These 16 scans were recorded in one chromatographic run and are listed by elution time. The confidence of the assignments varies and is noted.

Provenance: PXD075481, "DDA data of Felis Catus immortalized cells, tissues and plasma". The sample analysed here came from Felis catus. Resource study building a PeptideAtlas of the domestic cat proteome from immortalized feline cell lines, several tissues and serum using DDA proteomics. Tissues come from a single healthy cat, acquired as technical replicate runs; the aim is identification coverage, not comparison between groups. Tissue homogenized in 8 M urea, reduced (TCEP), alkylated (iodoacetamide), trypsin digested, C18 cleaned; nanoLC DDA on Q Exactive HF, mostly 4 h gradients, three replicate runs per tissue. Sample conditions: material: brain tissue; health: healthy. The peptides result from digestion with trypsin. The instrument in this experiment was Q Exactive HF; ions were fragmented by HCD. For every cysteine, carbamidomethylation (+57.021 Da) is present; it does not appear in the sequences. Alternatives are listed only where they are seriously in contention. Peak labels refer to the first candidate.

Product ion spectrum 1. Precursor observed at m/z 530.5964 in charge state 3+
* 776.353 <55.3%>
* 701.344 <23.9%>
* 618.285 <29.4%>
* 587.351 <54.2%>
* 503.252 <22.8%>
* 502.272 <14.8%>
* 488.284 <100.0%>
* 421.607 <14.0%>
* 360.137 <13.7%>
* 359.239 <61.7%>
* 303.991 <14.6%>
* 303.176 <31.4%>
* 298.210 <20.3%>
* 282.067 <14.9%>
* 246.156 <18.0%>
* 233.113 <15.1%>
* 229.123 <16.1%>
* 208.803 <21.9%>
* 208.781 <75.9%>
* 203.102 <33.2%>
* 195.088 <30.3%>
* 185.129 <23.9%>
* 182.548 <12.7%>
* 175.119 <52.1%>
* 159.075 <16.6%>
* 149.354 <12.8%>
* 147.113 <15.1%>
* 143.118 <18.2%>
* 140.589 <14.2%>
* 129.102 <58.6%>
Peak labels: 776.353 is y7, 175.119 is y1, 303.176 is y2, 618.285 is y5, 701.344 is b7, 503.252 is y4
Shortlist:
1. KADGSELISADAEQR	high
Elemental formula: C64H108N20O27

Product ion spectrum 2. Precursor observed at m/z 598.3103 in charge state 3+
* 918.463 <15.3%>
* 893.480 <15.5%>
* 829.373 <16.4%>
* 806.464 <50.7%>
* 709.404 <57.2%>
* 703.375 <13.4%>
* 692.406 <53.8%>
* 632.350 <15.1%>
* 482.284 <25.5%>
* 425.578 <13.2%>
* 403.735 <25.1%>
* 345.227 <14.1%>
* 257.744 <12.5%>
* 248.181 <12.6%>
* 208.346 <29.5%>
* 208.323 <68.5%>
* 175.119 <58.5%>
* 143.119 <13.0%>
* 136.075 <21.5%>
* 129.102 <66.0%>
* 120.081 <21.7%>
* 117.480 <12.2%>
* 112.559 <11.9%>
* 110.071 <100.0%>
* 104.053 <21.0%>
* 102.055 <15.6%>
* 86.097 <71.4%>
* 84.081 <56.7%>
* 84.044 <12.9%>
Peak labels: 110.071 is imm(H), 86.097 is imm(L/I), 175.119 is y1, 709.404 is y7, 806.464 is y8, 482.284 is y4, 403.735 is y8++, 104.053 is imm(M), 829.373 is b8, 893.480 is y9, 345.227 is y3
Shortlist:
1. SSLHSSVMASPGGLHAVR	high
Elemental formula: C75H125N25O24S

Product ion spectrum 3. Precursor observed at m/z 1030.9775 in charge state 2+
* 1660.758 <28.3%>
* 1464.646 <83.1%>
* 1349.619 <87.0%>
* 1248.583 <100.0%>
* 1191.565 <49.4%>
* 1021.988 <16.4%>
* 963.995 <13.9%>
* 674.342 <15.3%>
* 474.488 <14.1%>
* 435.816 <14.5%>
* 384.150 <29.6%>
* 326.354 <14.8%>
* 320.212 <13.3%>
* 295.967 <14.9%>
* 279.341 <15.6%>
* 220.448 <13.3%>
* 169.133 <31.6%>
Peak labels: 1248.583 is y10, 1349.619 is y11, 1464.646 is y12, 1191.565 is y9, 384.150 is b5-NH3, 1660.758 is y14, 1021.988 is precursor-H2O++, 674.342 is y5
Shortlist:
1. QASGGPVDTGPEYQQELER	high
Elemental formula: C86H133N25O34

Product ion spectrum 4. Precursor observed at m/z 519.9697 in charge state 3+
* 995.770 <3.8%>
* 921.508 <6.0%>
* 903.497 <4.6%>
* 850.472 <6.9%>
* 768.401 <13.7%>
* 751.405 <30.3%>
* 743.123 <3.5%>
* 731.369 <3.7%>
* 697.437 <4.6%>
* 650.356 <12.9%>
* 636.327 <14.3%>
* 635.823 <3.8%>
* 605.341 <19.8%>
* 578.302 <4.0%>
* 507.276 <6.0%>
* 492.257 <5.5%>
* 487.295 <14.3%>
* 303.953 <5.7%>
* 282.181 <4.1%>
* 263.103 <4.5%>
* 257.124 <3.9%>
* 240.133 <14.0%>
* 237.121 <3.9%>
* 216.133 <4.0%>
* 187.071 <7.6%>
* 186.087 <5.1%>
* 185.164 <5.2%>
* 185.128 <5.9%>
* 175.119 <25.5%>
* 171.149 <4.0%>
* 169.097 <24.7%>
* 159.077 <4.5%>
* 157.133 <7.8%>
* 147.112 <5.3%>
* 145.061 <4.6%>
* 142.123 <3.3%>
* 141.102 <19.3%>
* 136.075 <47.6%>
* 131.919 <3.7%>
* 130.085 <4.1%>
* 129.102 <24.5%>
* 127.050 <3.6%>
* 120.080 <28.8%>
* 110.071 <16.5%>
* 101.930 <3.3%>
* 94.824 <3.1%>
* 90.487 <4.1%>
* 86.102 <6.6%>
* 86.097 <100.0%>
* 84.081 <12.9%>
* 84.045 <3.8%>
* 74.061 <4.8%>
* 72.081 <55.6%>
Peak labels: 86.097 is imm(L/I), 72.081 is imm(V), 136.075 is imm(Y), 751.405 is y6, 175.119 is y1, 169.097 is b2, 141.102 is a2, 487.295 is y4, 240.133 is b3, 650.356 is y5, 84.081 is imm(K-NH3), 157.133 is internal AL-CO, 850.472 is y7, 921.508 is y8, 185.128 is internal AL, 186.087 is internal NA, 74.061 is imm(T), 903.497 is y8-H2O, 282.181 is internal PAL, 216.133 is internal SK, 257.124 is internal NAA
Shortlist:
1. APALVNAAVTYSKPR	high
Elemental formula: C70H116N20O20

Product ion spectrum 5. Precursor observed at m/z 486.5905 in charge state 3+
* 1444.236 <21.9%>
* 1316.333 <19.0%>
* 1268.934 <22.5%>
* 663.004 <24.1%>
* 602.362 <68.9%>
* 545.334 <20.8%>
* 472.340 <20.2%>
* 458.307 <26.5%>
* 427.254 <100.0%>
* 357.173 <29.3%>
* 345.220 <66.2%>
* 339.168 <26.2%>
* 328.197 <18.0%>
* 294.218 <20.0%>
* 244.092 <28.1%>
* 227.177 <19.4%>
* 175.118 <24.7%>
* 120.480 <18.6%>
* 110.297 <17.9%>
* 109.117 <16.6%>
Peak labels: 602.362 is y6, 345.220 is y3, 357.173 is b3, 244.092 is b2, 458.307 is y4, 339.168 is b3-H2O, 175.118 is y1, 545.334 is y5, 328.197 is y3-NH3
Shortlist:
1. ENLLEEQGSIAVR	very high
Elemental formula: C61H104N18O23

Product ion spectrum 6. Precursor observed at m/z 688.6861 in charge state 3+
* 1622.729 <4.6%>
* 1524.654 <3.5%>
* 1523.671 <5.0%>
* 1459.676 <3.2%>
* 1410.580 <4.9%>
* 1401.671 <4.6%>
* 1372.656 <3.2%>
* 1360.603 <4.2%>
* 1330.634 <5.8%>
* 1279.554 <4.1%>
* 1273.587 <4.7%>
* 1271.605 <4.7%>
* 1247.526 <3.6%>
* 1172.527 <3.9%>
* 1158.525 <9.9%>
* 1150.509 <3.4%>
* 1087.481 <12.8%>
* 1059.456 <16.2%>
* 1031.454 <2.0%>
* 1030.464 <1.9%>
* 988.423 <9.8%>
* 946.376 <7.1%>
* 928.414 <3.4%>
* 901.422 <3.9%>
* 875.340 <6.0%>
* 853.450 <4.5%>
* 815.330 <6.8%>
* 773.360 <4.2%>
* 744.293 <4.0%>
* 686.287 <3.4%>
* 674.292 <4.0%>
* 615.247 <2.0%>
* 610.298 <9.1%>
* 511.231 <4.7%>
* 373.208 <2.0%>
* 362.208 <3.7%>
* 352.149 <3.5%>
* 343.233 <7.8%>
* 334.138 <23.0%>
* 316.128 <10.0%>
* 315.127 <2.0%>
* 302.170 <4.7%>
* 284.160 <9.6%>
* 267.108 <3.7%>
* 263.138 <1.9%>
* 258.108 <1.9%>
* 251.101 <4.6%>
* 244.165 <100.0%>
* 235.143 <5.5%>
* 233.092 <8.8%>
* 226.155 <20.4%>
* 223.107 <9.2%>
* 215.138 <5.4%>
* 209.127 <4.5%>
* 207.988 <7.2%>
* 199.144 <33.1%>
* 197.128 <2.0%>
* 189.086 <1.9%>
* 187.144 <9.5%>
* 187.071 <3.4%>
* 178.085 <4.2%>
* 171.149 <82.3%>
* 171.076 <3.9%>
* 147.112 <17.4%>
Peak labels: 244.165 is y2, 171.149 is a2, 199.144 is b2, 334.138 is internal YST-H2O, 226.155 is y2-H2O, 147.112 is y1, 284.160 is internal STL-H2O, 187.144 is internal TL-CO, 223.107 is internal YS-CO, 233.092 is internal YS-H2O, 343.233 is y3, 1330.634 is y11, 235.143 is internal VY-CO, 215.138 is internal TL, 511.231 is internal HEML, 302.170 is internal STL, 1401.671 is y12, 251.101 is internal YS, 853.450 is y7, 171.076 is internal ST-H2O, 362.208 is b3, 267.108 is internal HE, 352.149 is internal YST, 187.071 is internal GE, 1459.676 is b13-H2O, 373.208 is internal STLA, 315.127 is internal GEQ, 197.128 is internal VP, 189.086 is internal ST, 263.138 is internal VY, 258.108 is internal EQ
Shortlist:
1. VVYSTLAGEQYHEMLVPK	high
Elemental formula: C94H146N22O28S

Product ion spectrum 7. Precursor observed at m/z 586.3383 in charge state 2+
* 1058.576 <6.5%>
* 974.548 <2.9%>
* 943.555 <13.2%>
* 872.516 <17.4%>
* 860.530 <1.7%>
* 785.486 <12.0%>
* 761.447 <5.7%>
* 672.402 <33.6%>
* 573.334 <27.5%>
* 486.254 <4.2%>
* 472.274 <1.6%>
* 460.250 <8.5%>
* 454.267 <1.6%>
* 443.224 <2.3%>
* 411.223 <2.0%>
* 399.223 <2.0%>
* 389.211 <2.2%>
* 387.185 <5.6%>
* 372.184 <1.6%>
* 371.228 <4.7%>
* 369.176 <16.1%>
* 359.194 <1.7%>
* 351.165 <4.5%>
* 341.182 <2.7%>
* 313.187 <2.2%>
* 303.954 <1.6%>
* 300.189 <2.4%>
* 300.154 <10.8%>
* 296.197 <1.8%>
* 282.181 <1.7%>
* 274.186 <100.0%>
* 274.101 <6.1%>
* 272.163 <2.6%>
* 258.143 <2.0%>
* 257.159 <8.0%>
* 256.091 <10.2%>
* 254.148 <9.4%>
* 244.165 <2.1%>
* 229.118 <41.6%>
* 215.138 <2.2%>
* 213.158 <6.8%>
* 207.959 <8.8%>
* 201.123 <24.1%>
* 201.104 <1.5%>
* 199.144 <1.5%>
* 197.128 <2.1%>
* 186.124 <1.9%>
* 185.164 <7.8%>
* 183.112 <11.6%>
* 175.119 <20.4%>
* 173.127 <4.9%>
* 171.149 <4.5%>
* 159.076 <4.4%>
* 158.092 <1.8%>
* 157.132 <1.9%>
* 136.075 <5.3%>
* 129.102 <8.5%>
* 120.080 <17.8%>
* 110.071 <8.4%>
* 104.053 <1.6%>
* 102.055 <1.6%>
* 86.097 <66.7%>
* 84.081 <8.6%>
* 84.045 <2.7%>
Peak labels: 274.186 is y2, 86.097 is imm(L/I), 229.118 is b2, 672.402 is y6, 573.334 is y5, 201.123 is a2, 175.119 is y1, 872.516 is y8, 369.176 is b4-H2O, 943.555 is y9, 785.486 is y7, 300.154 is b3, 256.091 is internal DAS-H2O, 460.250 is y4, 257.159 is y2-NH3, 185.164 is internal LV-CO, 213.158 is internal LV, 1058.576 is y10, 274.101 is internal DAS, 387.185 is b4, 371.228 is internal ASLV, 159.076 is internal AS, 272.163 is a3, 300.189 is internal SLV, 443.224 is y4-NH3, 389.211 is y3, 399.223 is internal VIAD, 158.092 is y1-NH3, 282.181 is internal SLV-H2O, 359.194 is a4, 372.184 is y3-NH3
Shortlist:
1. LDASLVIADVR	very high
Elemental formula: C51H90N14O17

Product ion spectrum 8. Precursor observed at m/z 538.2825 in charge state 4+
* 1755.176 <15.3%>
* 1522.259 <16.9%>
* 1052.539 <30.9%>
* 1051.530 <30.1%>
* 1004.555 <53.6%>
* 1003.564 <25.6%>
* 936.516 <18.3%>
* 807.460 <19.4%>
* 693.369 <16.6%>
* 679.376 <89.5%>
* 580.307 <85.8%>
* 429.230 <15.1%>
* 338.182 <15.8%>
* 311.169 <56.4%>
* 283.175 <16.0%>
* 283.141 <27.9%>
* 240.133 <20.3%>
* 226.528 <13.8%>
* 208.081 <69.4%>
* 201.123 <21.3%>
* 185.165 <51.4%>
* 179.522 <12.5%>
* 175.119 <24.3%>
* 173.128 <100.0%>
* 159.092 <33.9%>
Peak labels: 173.128 is internal SL-CO, 679.376 is y5, 580.307 is y4, 311.169 is b3-H2O, 159.092 is imm(W), 1052.539 is y8 M+1, 1051.530 is y8, 175.119 is y1, 201.123 is internal SL, 240.133 is b2-H2O, 807.460 is y6, 936.516 is y7, 338.182 is y2, 429.230 is internal LSID
Shortlist:
1. EKAPWSSLSIDEKVELYR	high
Elemental formula: C97H152N24O31

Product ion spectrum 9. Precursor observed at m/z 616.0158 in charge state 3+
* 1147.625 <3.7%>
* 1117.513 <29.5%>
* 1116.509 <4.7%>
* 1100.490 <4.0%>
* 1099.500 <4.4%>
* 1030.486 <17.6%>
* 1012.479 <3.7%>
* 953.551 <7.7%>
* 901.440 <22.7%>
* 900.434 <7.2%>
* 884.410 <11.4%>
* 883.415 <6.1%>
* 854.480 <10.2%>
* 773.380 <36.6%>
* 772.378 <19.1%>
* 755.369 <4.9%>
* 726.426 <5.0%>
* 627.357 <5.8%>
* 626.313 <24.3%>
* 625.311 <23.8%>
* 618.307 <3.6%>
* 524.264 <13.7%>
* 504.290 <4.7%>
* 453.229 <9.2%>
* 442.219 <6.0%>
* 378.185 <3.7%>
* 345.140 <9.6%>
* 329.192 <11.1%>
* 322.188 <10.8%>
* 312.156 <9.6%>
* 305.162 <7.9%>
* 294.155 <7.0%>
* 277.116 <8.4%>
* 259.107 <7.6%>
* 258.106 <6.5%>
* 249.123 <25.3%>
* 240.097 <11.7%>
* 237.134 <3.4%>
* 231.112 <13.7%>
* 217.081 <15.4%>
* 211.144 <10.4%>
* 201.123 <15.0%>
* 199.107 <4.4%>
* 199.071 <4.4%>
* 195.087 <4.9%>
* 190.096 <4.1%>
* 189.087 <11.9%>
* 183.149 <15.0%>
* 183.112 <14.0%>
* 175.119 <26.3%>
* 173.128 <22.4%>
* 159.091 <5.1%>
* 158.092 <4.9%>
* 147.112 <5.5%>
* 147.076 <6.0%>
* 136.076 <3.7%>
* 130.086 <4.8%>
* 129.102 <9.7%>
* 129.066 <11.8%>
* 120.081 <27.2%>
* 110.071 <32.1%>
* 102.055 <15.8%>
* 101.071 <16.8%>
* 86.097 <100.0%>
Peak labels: 86.097 is imm(L/I), 110.071 is imm(H), 120.081 is imm(F), 175.119 is y1, 249.123 is a2, 101.071 is imm(Q), 102.055 is a1, 329.192 is y3, 854.480 is y8, 277.116 is b2, 953.551 is y9, 259.107 is b2-H2O, 294.155 is internal VGH, 627.357 is y6, 726.426 is y7, 158.092 is y1-NH3, 504.290 is internal PLVGH, 1147.625 is y11
Shortlist:
1. EFLPLVGHVQVAQVPGR	very high
Elemental formula: C85H136N24O22

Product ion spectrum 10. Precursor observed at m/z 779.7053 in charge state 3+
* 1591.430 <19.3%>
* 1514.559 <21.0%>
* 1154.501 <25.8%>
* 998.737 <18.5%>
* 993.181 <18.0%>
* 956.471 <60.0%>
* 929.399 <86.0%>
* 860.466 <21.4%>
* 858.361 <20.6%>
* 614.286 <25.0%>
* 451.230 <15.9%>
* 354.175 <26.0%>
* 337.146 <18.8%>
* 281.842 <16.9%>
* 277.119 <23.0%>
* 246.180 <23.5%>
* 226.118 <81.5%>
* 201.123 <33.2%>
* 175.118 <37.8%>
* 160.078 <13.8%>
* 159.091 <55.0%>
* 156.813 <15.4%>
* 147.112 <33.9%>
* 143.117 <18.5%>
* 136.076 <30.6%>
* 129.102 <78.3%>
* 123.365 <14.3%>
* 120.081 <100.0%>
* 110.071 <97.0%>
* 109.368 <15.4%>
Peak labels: 120.081 is imm(F), 110.071 is imm(H), 929.399 is b8, 226.118 is b4++, 129.102 is y1-H2O, 956.471 is y8, 147.112 is y1, 136.076 is imm(Y), 354.175 is internal PQQ, 1154.501 is b10, 614.286 is b5, 246.180 is y2, 277.119 is internal EF, 858.361 is b7, 451.230 is b4
Shortlist:
1. IEAHYEDAPQQVFSAEFEVK	high
Elemental formula: C106H153N25O35

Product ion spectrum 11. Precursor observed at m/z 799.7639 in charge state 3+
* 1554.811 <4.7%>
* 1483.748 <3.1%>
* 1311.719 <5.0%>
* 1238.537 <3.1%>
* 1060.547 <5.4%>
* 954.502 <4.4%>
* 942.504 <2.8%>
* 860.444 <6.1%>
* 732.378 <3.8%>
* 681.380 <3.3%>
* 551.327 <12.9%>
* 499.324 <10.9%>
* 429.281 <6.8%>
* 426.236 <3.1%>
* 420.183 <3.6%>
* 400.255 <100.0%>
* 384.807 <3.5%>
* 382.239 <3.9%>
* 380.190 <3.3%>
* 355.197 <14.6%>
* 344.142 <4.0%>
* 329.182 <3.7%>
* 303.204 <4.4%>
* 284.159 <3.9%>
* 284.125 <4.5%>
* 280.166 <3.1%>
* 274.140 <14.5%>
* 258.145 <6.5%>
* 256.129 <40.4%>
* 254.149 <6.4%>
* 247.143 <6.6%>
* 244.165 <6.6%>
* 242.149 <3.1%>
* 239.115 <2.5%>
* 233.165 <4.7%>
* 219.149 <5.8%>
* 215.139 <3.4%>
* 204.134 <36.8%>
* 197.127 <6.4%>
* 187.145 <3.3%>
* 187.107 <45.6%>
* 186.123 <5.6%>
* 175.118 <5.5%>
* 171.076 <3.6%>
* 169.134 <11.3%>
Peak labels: 400.255 is y4, 187.107 is b2, 256.129 is b3-H2O, 204.134 is y2, 355.197 is b4-H2O, 274.140 is b3, 169.134 is internal VP-CO, 499.324 is y5, 258.145 is internal SVA, 197.127 is internal VP, 254.149 is internal PVG, 186.123 is y2-H2O, 1311.719 is y12, 303.204 is y3, 329.182 is internal SVAA, 215.139 is internal TL, 187.145 is internal TL-CO, 242.149 is internal VAA, 426.236 is b5-H2O
Shortlist:
1. SVSVAAGQTATLHCTLTSLVPVGK	high
Elemental formula: C103H177N29O34S

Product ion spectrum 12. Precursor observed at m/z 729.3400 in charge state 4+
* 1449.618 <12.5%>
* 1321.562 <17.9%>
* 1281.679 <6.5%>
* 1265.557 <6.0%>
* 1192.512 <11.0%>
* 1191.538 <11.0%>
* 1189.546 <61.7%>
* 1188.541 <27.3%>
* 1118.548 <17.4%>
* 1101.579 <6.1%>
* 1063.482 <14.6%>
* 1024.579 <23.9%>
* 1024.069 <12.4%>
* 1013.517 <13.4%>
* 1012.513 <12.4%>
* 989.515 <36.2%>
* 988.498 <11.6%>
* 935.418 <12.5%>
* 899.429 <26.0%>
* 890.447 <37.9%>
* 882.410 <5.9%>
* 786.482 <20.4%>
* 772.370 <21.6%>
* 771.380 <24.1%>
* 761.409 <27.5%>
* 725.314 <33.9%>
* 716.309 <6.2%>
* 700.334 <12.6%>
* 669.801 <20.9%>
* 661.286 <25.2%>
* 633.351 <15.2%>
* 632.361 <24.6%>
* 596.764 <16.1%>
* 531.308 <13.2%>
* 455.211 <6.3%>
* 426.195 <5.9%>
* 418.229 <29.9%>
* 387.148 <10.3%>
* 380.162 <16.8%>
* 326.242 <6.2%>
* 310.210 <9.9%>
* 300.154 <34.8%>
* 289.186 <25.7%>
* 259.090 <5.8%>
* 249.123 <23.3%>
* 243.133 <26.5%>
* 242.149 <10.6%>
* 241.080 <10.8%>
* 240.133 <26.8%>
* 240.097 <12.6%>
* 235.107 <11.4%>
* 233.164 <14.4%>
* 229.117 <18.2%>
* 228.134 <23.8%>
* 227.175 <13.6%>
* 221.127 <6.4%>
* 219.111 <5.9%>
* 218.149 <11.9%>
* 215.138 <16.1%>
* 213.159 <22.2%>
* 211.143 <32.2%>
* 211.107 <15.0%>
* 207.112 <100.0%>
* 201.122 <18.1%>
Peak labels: 207.112 is a2, 890.447 is y8, 989.515 is y9, 418.229 is y4, 761.409 is y7, 289.186 is y3, 632.361 is y6, 201.122 is y2-NH3, 1118.548 is y10, 531.308 is y5, 218.149 is y2, 235.107 is b2, 1192.512 is b20++, 387.148 is internal QEE
Shortlist:
1. SFPSYYTSHVQEEQIEVEETIEAAK	high
Elemental formula: C129H192N30O47

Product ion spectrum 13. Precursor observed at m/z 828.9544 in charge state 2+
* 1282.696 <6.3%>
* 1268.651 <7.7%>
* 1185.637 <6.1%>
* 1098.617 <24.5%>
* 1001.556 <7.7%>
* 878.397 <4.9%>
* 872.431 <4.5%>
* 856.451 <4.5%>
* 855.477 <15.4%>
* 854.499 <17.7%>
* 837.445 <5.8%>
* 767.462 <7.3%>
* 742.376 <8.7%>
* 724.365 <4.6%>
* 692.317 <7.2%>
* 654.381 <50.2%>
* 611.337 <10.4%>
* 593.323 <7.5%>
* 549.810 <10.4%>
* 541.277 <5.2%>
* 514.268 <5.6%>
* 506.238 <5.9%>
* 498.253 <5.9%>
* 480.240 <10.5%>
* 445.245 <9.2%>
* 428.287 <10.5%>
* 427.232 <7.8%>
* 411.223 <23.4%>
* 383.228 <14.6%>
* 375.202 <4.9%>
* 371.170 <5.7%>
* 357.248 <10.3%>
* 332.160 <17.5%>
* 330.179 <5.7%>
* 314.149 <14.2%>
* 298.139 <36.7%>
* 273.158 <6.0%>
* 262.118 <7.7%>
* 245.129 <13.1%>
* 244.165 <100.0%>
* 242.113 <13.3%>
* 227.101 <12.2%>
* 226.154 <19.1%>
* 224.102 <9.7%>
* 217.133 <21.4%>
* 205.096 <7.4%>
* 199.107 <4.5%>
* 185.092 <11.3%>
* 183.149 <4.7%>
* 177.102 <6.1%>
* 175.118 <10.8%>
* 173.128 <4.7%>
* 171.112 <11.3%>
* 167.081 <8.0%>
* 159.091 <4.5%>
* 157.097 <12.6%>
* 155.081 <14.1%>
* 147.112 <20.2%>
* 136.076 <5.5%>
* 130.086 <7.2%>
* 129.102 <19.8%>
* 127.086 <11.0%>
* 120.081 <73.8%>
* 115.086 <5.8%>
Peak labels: 244.165 is y2, 120.081 is imm(F), 654.381 is y6, 298.139 is internal PEA, 1098.617 is y10, 411.223 is internal LPEA, 217.133 is internal PF-CO, 147.112 is y1, 129.102 is y1-H2O, 226.154 is y2-H2O, 854.499 is y8, 332.160 is internal SPF, 314.149 is internal SPF-H2O, 155.081 is internal GP, 242.113 is internal GPS, 245.129 is internal PF, 157.097 is internal PS-CO, 227.101 is internal PE, 171.112 is b2, 185.092 is internal PS, 127.086 is internal GP-CO, 428.287 is y4, 549.810 is y10++, 357.248 is y3, 224.102 is internal GPS-H2O, 445.245 is internal PFSL, 167.081 is internal PS-H2O, 262.118 is internal GFG, 1001.556 is y9, 593.323 is y11++, 205.096 is internal GF, 767.462 is y7, 130.086 is y1-NH3, 1282.696 is y12, 177.102 is internal GF-CO, 1185.637 is y11, 541.277 is b6-H2O, 375.202 is b4, 872.431 is b9-H2O, 199.107 is internal PE-CO
Shortlist:
1. IGFGPSPFSLPEALPK	very high
Elemental formula: C80H121N17O21

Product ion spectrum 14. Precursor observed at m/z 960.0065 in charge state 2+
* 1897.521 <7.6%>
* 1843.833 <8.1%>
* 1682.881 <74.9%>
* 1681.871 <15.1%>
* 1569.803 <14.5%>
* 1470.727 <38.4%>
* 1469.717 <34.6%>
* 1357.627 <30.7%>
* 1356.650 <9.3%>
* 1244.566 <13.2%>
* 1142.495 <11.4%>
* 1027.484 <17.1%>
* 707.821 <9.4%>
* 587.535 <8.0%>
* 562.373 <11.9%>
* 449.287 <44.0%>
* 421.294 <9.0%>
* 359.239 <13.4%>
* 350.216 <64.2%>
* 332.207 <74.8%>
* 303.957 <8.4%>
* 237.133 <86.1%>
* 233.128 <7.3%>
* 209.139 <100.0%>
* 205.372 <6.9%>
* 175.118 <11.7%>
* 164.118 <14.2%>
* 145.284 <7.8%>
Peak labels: 209.139 is a2, 237.133 is b2, 1682.881 is y15 M+1, 332.207 is b3-H2O, 350.216 is b3, 449.287 is b4, 1470.727 is y13 M+1, 1469.717 is y13, 1027.484 is y9, 1681.871 is y15, 359.239 is y3, 562.373 is b5, 175.118 is y1, 1142.495 is y10, 1356.650 is y12, 421.294 is a4
Shortlist:
1. HVLVILTDMSSYAEALR via the M+1 peak	high
Elemental formula: C85H140N22O26S

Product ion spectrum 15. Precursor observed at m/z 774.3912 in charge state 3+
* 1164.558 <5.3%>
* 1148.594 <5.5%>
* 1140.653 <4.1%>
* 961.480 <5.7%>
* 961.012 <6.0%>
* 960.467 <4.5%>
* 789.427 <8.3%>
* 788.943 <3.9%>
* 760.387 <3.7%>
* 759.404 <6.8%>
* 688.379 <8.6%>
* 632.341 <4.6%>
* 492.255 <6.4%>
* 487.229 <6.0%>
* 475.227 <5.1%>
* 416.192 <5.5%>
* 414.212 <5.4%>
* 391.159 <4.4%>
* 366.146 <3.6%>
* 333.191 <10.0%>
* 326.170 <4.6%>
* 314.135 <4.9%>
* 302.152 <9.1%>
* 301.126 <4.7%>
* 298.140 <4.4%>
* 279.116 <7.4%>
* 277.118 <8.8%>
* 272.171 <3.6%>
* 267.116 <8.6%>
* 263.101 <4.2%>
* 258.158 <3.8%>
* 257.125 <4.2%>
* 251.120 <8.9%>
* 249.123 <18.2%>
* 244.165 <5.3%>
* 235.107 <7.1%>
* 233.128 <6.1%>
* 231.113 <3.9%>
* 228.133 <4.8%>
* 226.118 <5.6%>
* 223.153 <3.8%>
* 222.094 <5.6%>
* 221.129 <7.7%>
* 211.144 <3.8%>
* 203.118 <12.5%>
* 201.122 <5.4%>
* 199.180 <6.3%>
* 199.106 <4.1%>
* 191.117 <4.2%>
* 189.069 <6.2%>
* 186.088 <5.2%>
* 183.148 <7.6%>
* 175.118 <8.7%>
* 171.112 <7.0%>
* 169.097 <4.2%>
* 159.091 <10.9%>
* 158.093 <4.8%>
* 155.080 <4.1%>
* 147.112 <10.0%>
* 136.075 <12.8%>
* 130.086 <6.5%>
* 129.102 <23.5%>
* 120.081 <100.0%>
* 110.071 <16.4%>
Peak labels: 136.075 is imm(Y), 159.091 is imm(W), 175.118 is y1, 688.379 is y6, 789.427 is y7, 492.255 is y4, 1164.558 is y10, 475.227 is y4-NH3, 158.093 is y1-NH3, 272.171 is a2
Shortlist:
1. WLDTQVVLAMPYDTPVPGYR	moderate

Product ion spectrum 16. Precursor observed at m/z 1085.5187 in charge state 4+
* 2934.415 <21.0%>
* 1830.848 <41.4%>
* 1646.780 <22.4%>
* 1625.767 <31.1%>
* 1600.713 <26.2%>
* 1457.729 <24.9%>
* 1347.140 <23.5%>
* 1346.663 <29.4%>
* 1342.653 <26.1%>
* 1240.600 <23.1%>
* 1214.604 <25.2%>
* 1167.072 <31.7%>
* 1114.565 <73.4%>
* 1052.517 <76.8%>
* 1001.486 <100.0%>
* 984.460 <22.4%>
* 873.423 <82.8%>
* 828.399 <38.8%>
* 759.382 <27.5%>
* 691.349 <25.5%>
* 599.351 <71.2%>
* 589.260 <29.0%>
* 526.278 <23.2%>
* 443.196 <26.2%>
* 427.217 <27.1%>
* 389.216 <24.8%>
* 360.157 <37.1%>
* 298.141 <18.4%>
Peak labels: 1001.486 is y8, 873.423 is y7, 1114.565 is y9, 599.351 is y5, 360.157 is internal PDF, 759.382 is y6, 1342.653 is y11, 1457.729 is y12, 389.216 is y3, 1347.140 is y23++, 1646.780 is b14, 984.460 is y8-NH3
Shortlist:
1. FLGPEIFFHPEFANPDFM[+15.9949]ESISDVVDEVIQNCPIDVR	high
Elemental formula: C197H288N46O61S2